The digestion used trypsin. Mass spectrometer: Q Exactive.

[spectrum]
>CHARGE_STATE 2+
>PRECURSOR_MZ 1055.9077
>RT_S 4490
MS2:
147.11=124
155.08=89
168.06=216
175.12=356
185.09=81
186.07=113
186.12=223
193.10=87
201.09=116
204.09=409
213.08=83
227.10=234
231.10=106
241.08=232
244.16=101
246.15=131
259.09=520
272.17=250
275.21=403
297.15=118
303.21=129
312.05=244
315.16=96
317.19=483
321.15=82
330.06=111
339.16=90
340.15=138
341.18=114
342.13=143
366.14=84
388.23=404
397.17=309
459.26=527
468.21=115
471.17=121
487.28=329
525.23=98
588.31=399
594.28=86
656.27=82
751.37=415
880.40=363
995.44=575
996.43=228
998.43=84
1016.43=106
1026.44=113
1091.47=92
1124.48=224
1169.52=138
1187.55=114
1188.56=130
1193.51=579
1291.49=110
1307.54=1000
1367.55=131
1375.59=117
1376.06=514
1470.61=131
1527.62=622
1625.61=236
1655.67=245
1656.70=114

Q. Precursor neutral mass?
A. It is 2109.801 Da, since (m/z − 1.00728) × 2 gives that value.

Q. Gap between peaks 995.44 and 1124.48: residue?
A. Gap of 129.04 observed, consistent with residue mass 129.04 for glutamate (E).

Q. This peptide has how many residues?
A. Number of residues: 19.

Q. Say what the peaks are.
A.
* 175.12 = y1
* 201.09 = int EA
* 231.10 = a2
* 241.08 = b2-H2O
* 246.15 = y2
* 259.09 = b2
* 317.19 = y3
* 340.15 = b3-H2O
* 388.23 = y4
* 397.17 = b4-H2O
* 459.26 = y5
* 468.21 = b5-H2O
* 525.23 = b6-H2O
* 588.31 = y6
* 751.37 = y7
* 880.40 = y8
* 995.44 = y9
* 1124.48 = y10
* 1193.51 = y11-H3PO4
* 1291.49 = y11
* 1307.54 = y12-H3PO4
* 1470.61 = y13-H3PO4
* 1527.62 = y14-H3PO4
* 1625.61 = y14
* 1655.67 = y16-H3PO4

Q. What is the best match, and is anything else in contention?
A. EEVGAGYNS[Phospho]EDEYEAAAAR (90%)

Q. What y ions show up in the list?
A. y1, y2, y3, y4, y5, y6, y7, y8, y9, y10, y11 and y14.

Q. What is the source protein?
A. OTU domain-containing protein 5 (Otud5, Q2YDU3, Rattus norvegicus), residues 169 to 187; it is shared, with other genes numbering 2.

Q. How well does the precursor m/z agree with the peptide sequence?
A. The calculated m/z comes out at 1055.9155, for an error of -7.4 ppm.

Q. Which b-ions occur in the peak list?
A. b2.